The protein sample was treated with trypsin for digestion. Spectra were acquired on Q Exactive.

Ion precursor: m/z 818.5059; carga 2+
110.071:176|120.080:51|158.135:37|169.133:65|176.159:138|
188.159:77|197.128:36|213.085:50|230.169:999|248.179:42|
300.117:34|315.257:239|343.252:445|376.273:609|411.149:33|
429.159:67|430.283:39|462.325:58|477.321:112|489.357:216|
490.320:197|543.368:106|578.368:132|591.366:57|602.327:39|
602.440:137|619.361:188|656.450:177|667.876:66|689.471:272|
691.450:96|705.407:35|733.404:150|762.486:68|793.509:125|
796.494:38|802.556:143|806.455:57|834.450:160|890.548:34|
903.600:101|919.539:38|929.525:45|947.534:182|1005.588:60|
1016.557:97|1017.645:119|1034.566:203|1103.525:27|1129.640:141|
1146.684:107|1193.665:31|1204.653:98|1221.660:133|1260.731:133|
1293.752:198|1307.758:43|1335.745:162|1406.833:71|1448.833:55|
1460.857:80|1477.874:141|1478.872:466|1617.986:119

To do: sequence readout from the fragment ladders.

Since the precursor at m/z 818.5059 has charge 2+, its neutral mass is 1634.997 Da.

The y series goes from the C-terminus, and its starting value is water plus a proton (19.018):
y1 376.273: +357.255 = K(+229.16)
y2 489.357: +113.084 = L/I
y3 602.440: +113.083 = L/I
y4 689.471: +87.031 = S
y5 802.556: +113.085 = L/I
y6 903.600: +101.044 = T
y7 1017.645: +114.045 = N
y8 1146.684: +129.039 = E
y9 1293.752: +147.068 = F
Mass difference, last y ion to MH+: 342.25 = L/I with the terminal +229.16

From a start of one proton (1.007), the b ions read from the N-terminal end:
b1 343.252: +342.245 = L/I with the terminal +229.16
b2 490.320: +147.068 = F
b3 619.361: +129.041 = E
b4 733.404: +114.043 = N
b5 834.450: +101.046 = T
b6 947.534: +113.084 = L/I
b7 1034.566: +87.032 = S
b9 1260.731: +226.165 = a gap consistent with L/I + L/I
Step from the final b ion to the whole peptide (MH+ - H2O): 357.26 = K(+229.16)

We match the spectrum to (+229.16)-LFENTLSLIK(+229.16), calculated mass 1635.001 Da. These steps cannot tell L from I.

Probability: 99%
Fragment assignments: 120.080 Imm-F | 230.169 intact tag | 315.257 a1 | 343.252 b1 | 376.273 y1 | 462.325 a2 | 489.357 y2 | 490.320 b2 | 591.366 a3 | 602.440 y3 | 619.361 b3 | 689.471 y4 | 705.407 a4 | 733.404 b4 | 802.556 y5 | 806.455 a5 | 834.450 b5 | 903.600 y6 | 919.539 a6 | 929.525 b6-H2O | 947.534 b6 | 1016.557 b7-H2O | 1017.645 y7 | 1034.566 b7 | 1129.640 b8-H2O | 1146.684 y8 | 1260.731 b9 | 1293.752 y9